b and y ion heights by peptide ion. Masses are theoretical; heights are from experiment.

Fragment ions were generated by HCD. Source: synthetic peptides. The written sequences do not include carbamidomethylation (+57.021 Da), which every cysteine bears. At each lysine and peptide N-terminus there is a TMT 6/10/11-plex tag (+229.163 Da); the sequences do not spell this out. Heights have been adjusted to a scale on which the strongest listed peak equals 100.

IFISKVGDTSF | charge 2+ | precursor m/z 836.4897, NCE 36
166.086 2 y1
253.118 3 y2
343.254 61 b1
490.323 49 b2
524.352 26 b5++
573.886 13 b6++
602.397 8 b7++
603.407 27 b3
625.283 1 y6
659.910 100 b8++
690.439 11 b4
710.434 10 b9++
753.950 9 b10++
982.541 6 y7
1047.697 3 b5
1069.573 17 y8
1182.657 10 y9
1329.725 18 y10

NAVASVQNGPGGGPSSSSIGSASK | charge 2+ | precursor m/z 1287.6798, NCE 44
344.213 65 b1
376.276 23 y1
415.250 100 b2
463.308 22 y2
514.319 75 b3
534.345 14 y3
585.356 58 b4
621.377 13 y4
672.388 54 b5
678.398 40 y5
771.456 13 b6
791.482 11 y6
878.514 12 y7
899.515 13 b7
965.547 10 y8
1013.558 6 b8
1052.578 7 y9
1070.579 4 b9
1139.611 2 y10
1236.663 6 y11
1293.685 4 y12
1504.781 3 y15
1561.802 6 y16

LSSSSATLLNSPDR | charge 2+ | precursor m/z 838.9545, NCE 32
175.119 100 y1
343.254 75 b1
387.199 12 y3
430.286 25 b2
474.231 12 y4
517.318 12 b3
604.350 12 b4
691.382 12 b5
762.419 25 b6
863.467 38 b7
976.551 25 b8
1073.559 12 y10
1089.635 25 b9
1160.591 12 y11
1203.678 12 b10
1247.623 25 y12
1334.655 62 y13
1502.790 25 b13

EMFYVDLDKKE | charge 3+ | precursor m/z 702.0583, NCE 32
359.213 18 b1
431.792 87 y3++
489.305 5 y4++
490.253 12 b2
505.318 4 y2
545.847 100 y5++
603.361 8 y6++
637.322 12 b3
652.895 8 y7++
734.427 8 y8++
800.385 10 b4
807.961 9 y9++
873.481 19 y10++
899.453 8 b5
977.603 4 y4
1014.480 29 b6
1242.591 13 b8

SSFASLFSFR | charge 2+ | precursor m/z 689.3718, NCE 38
175.119 97 y1
317.202 41 b1
322.187 16 y2
404.234 28 b2
409.219 14 y3
551.303 30 b3
556.288 13 y4
622.340 42 b4
669.372 9 y5
709.372 100 b5
756.404 20 y6
822.456 77 b6
827.441 19 y7
969.524 30 b7
974.509 19 y8
1056.556 18 b8
1061.542 29 y9

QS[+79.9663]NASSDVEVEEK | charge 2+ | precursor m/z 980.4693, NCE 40
358.229 81 b1
376.276 100 y1
505.318 63 y2
525.227 3 b2
634.361 49 y3
639.270 3 b3
710.307 6 b4
733.429 32 y4
862.472 20 y5
961.540 27 y6
999.398 6 b7
1076.567 6 y7
1163.599 8 y8
1227.509 2 b9
1250.631 9 y9
1321.668 5 y10
1435.711 4 y11

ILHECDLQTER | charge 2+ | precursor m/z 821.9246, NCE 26
175.119 25 y1
343.254 50 b1
456.338 50 b2
646.352 100 y5
921.409 25 y7
997.497 100 b6
1050.452 50 y8
1187.511 75 y9
1300.595 100 y10
1468.730 25 b10

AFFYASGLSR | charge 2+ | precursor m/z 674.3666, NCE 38
175.119 100 y1
262.151 13 y2
301.207 96 b1
375.235 5 y3
448.276 60 b2
519.289 16 y5
590.326 23 y6
595.344 67 b3
753.389 26 y7
758.407 47 b4
829.445 27 b5
900.457 26 y8
916.477 15 b6
973.498 35 b7
1047.526 33 y9
1086.582 7 b8
1173.614 10 b9

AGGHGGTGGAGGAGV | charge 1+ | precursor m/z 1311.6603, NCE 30
358.229 12 b2
415.250 18 b3
552.309 100 b4
609.331 48 b5
666.352 35 b6
767.400 33 b7
824.421 29 b8
881.443 38 b9
897.417 33 y12
952.480 55 b10
954.439 16 y13
1009.501 23 b11
1011.460 42 y14
1066.523 35 b12
1137.560 41 b13
1194.581 18 b14

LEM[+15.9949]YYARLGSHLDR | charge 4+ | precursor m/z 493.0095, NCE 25
175.119 5 y1
270.648 5 y4++
290.146 4 y2
343.254 3 b1
396.548 2 y10+++
403.230 14 y3
450.902 3 y11+++
472.297 11 b2
477.267 100 y8++
499.914 2 y12+++
512.786 19 y9++
522.936 6 b11+++
594.318 25 y10++
598.973 2 b13+++
619.332 11 b3
671.855 2 b9++
675.849 16 y11++
715.371 10 b10++
782.396 6 b4
783.900 3 b11++

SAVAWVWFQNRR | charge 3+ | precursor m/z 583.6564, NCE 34
166.114 3 y2++
175.119 40 y1
223.135 2 y3++
287.164 4 y4++
317.202 6 b1
331.220 2 y2
360.699 6 y5++
388.239 10 b2
453.738 19 y6++
487.308 23 b3
503.272 9 y7++
558.345 100 b4
573.322 10 y4
596.312 6 y8++
631.831 7 y9++
681.365 6 y10++
716.883 11 y11++
720.390 10 y5
744.424 65 b5
787.925 28 b11++
843.493 41 b6
906.469 9 y6
1005.538 2 y7
1029.572 5 b7

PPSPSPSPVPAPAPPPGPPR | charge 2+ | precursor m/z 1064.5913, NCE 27
327.223 8 b1
369.224 17 y3
511.308 100 b3
523.299 8 y5
620.352 17 y6
695.393 67 b5
717.404 100 y7
879.477 33 b7
885.494 33 y9
1053.584 83 y11
1075.599 75 b9
1243.688 25 b11
1249.705 25 y13
1411.778 50 b13
1433.790 25 y15
1617.875 25 y17
1801.960 17 y19

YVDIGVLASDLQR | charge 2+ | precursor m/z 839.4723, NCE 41
175.119 59 y1
303.178 9 y2
393.234 64 b1
416.262 91 y3
492.302 20 b2
531.289 7 y4
607.329 100 b3
618.321 5 y5
689.358 8 y6
720.413 14 b4
777.434 56 b5
802.442 8 y7
876.503 36 b6
901.510 3 y8
958.532 16 y9
989.587 9 b7
1060.624 3 b8
1071.616 37 y10
1186.643 10 y11
1262.683 6 b10
1285.711 9 y12

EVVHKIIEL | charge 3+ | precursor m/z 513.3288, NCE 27
132.102 9 y1
261.145 13 y2
347.708 39 b4++
374.229 13 y3
458.281 13 b2
487.313 9 y4
491.318 13 y6++
526.337 100 b5++
557.350 30 b3
582.879 91 b6++
639.421 61 b7++
703.942 22 b8++
844.570 13 y5